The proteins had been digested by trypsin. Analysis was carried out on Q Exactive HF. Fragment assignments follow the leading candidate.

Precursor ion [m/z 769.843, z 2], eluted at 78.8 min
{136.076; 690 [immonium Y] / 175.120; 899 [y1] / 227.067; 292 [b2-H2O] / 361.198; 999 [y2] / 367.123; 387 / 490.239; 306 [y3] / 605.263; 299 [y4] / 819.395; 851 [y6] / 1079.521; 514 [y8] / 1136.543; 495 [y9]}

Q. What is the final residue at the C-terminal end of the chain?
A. R, that is, arginine.

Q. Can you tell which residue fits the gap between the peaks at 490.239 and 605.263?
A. The observed gap, 115.024, agrees with the residue mass of aspartate (D), 115.027.

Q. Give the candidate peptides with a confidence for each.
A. EDGTGPYTLDEWR (99%)